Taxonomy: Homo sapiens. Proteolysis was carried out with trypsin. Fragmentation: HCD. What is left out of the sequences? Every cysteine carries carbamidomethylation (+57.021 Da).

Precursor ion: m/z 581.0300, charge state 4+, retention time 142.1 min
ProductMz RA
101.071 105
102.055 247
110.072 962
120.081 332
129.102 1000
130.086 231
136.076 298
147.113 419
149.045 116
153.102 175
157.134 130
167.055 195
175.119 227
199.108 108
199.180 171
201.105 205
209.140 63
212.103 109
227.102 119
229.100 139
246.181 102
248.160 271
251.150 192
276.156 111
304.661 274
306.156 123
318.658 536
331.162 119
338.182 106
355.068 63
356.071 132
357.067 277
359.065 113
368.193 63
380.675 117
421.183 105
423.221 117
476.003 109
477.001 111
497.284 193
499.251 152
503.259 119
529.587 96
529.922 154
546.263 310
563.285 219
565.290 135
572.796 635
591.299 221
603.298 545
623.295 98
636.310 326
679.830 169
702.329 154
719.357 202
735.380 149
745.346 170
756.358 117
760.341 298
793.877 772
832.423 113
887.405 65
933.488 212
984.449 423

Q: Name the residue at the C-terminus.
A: Lysine, K.

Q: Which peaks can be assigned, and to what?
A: E immonium 102.055; H immonium 110.072; y1-H2O+ 129.102; y1-NH3+ 130.086; y1+ 147.113; b2-NH3+ 199.108; y2+ 248.160; PAH internal 306.156; b6++ 318.658; b3+ 331.162; b7++ 368.193; DPAH internal 421.183; b5+ 499.251; y14+++ 529.587; y14+++ M+1 529.922; b11-H2O++ 565.290; y5+ 603.298; b6+ 636.310; y12++ 679.830; b7+ 735.380; y13++ 745.346; y14++ 793.877; b8+ 832.423

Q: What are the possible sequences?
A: SKDPAHVPMLAGNREDPEETK, 90%

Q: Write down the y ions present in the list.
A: y1, y2, y5, y12, y13 and y14.